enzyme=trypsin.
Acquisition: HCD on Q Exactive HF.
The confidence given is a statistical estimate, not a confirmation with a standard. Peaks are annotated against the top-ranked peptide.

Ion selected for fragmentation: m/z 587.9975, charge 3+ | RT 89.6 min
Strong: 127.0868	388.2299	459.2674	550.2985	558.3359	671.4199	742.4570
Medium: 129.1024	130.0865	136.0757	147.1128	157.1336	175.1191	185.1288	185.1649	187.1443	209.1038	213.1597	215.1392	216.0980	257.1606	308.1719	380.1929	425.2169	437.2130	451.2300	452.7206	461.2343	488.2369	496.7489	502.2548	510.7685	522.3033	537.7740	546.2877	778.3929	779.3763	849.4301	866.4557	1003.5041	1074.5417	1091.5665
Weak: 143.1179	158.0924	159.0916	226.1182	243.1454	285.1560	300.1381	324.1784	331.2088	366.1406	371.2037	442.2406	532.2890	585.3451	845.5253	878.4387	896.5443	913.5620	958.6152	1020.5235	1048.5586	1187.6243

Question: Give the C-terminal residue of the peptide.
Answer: Arginine, symbol R.

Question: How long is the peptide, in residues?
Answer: Length: 17 residues.

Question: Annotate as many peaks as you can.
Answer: {"175.12": "y1", "331.21": "y3", "388.23": "y4", "459.27": "y5", "558.34": "y6", "671.42": "y7", "742.46": "y8", "913.56": "y9", "380.19": "b3", "451.23": "b4", "226.12": "b4(2+)", "550.30": "b5", "324.18": "b6(2+)", "778.39": "b7", "849.43": "b8", "425.22": "b8(2+)", "1020.52": "b9", "510.77": "b9(2+)", "1091.57": "b10", "546.29": "b10(2+)", "158.09": "y1-NH3", "257.16": "y2-NH3", "371.20": "y4-NH3", "442.24": "y5-NH3", "532.29": "b5-H2O", "1003.50": "b9-NH3", "502.25": "b9-NH3(2+)", "1074.54": "b10-NH3", "537.77": "b10-NH3(2+)", "1187.62": "b11-NH3", "215.14": "a2", "522.30": "a5", "157.13": "int(AL-CO)", "185.13": "int(AL)", "185.16": "int(LV-CO)", "209.10": "int(HA)", "213.16": "int(LV)", "243.15": "int(AK(+43.01))", "285.16": "int(VAGG)", "300.14": "int(PMA)", "308.17": "int(HAV)", "437.21": "int(EHAV)"}

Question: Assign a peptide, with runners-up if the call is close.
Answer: LEHAVPMAK(+43.01)ALVAGGVR, 90%

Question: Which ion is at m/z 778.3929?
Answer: The peak at m/z 778.3929 is b7: the first 7 residues (LEHAVPM), charge 1+.

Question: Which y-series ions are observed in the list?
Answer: y1, y3, y4, y5, y6, y7, y8 and y9.